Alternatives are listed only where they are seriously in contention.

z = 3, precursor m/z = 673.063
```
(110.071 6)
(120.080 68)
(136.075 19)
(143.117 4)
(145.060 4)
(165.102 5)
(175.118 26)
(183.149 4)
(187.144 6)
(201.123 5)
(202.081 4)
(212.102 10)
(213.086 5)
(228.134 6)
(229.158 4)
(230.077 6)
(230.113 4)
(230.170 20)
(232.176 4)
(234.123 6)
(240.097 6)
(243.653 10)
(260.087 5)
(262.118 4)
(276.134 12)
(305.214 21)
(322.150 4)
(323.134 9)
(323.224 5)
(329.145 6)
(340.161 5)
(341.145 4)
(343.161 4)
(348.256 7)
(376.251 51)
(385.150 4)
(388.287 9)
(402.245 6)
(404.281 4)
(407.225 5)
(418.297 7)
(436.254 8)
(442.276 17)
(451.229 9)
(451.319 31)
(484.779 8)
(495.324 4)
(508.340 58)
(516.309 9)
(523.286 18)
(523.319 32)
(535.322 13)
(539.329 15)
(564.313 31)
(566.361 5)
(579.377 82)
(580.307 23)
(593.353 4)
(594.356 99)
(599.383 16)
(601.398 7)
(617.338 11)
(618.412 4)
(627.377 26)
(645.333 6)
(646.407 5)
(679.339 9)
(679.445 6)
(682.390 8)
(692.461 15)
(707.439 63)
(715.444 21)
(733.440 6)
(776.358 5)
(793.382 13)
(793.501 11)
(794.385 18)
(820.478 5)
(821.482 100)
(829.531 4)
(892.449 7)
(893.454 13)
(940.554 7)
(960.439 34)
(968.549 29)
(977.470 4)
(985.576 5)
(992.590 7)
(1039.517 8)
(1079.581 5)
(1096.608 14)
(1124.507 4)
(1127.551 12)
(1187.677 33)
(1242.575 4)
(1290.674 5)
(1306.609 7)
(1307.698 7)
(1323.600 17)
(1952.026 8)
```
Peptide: (tmtpro)-AFALNFQQTIAGK(tmtpro) - confident, 99%
Bond coverage: 12 of 12; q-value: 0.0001; From protein: Microsomal triglyceride transfer protein large subunit (Mttp, O08601); Organism: Mus musculus; Order not fixed by the main ion series: none
Fragment ions:
m/z 451.32: y1
m/z 508.34: y2
m/z 579.38: y3
m/z 692.46: y4
m/z 793.50: y5
m/z 376.25: b1
m/z 523.32: b2
m/z 594.36: b3
m/z 707.44: b4
m/z 821.48: b5
m/z 968.55: b6
m/z 1096.61: b7
m/z 516.31: y7-H2O^2+
m/z 1079.58: b7-NH3
m/z 1307.70: b9-H2O
m/z 348.26: a1
m/z 495.32: a2
m/z 566.36: a3
m/z 679.45: a4
m/z 940.55: a6
m/z 212.10: internal QT-H2O
m/z 228.13: internal LN
m/z 230.11: internal QT
m/z 234.12: internal NF-CO
m/z 262.12: internal NF
m/z 276.13: internal FQ
m/z 120.08: imm. F
m/z 305.21: tag ion

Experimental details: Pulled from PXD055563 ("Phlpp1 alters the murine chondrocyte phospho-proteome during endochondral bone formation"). Organism(s): Mus musculus. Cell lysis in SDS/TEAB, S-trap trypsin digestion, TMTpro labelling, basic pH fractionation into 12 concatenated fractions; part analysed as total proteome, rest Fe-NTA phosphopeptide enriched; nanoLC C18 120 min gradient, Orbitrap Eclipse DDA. Sample details: material: chondrocytes; extract: total protein (unenriched); fraction: 11. Digestion: trypsin.